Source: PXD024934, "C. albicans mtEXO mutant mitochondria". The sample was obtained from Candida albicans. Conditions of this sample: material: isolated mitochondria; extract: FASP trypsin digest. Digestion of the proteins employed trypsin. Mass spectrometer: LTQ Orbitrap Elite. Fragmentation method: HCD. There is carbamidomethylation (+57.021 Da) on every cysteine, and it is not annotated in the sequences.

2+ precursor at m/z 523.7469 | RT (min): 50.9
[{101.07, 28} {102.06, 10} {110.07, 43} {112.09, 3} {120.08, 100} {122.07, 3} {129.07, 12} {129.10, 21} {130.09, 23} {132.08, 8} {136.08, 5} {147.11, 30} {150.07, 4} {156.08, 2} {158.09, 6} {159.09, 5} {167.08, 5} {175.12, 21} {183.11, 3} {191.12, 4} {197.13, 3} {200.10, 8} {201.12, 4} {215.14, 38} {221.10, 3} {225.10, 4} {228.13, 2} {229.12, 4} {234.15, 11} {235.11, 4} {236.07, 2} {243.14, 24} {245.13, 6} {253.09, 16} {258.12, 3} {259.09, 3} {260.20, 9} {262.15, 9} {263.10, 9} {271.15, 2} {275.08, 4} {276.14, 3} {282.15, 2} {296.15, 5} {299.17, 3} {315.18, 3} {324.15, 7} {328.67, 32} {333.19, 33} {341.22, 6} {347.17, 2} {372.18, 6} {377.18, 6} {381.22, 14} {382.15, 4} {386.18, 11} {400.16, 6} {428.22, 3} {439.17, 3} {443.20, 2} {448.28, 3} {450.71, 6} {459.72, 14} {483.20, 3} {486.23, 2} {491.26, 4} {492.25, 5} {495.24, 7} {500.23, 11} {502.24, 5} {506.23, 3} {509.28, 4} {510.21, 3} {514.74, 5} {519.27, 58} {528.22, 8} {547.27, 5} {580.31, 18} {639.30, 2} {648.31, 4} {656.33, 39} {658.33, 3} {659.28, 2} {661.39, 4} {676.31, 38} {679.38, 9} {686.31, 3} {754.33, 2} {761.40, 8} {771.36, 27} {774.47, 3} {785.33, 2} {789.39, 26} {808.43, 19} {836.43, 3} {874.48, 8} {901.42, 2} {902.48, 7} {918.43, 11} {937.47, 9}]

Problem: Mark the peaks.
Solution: a_2 101.07 | immonium H 110.07 | immonium R-NH3 112.09 | immonium F 120.08 | b_2 129.07 | y_1-NH3 158.09 | immonium W 159.09 | y_1 175.12 | int. DH-CO 225.10 | int. FD-CO 235.11 | y_2-NH3 245.13 | int. DH 253.09 | b_3-H2O 258.12 | y_2 262.15 | int. FD 263.10 | b_3 276.14 | int. HW-CO 296.15 | y_3-H2O 315.18 | int. HW 324.15 | y_5²⁺ 328.67 | y_3 333.19 | y_6-H2O²⁺ 377.18 | y_6²⁺ 386.18 | int. FDH 400.16 | int. DHW 439.17 | y_7-H2O²⁺ 450.71 | y_7²⁺ 459.72 | y_8-H2O²⁺ 486.23 | y_8²⁺ 495.24 | a_5 500.23 | y_4-NH3 502.24 | b_5-H2O 510.21 | p-H2O²⁺ 514.74 | y_4 519.27 | b_5 528.22 | y_5-NH3 639.30 | y_5 656.33 | y_6-NH3 754.33 | y_6 771.36 | y_7 918.43

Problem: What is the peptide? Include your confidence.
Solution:
  GAFDHWASR	99%